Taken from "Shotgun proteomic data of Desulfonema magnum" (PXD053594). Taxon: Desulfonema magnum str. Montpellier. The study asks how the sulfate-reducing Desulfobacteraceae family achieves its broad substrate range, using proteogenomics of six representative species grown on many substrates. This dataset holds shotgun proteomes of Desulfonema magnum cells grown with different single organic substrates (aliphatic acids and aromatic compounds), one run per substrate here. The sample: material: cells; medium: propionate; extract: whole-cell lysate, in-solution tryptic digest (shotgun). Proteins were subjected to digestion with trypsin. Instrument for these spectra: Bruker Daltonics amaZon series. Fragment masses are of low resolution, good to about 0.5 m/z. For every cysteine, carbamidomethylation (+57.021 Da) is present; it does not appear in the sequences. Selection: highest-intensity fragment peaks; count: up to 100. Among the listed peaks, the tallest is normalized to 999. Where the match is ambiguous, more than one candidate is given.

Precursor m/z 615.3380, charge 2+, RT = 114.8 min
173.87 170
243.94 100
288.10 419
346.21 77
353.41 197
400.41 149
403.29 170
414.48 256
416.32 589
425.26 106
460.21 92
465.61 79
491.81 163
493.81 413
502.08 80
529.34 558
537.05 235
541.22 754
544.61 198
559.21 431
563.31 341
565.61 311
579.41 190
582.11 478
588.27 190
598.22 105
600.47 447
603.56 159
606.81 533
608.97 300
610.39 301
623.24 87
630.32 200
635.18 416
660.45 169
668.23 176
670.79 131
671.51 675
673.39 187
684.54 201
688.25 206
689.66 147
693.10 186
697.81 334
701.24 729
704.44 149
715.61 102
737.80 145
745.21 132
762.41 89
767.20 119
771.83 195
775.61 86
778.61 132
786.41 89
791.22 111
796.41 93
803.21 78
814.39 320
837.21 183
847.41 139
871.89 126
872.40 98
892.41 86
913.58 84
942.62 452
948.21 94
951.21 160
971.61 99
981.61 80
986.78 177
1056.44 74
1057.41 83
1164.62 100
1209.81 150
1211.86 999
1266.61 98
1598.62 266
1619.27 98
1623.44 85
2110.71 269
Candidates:
* GWSEVAALQLR [99%]
Mods: none; Theoretical neutral mass: 1228.6564 Da; Mass error: +4.1 ppm; Share of listed intensity explained: 39%; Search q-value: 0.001; Taxon: Desulfonema magnum; Observed mass: 1228.661 Da; Order taken from the database: G1-W2, S3-E4, L10-R11
Fragment ions:
288.10 → y2
416.32 → y3
529.34 → y4
600.47 → y5
671.51 → y6
986.78 → y9
493.81 → y9++
243.94 → b2
460.21 → b4
559.21 → b5
630.32 → b6
701.24 → b7
814.39 → b8
942.62 → b9
541.22 → b5-H2O
796.41 → b8-H2O
786.41 → a8
606.81 → prec-H2O++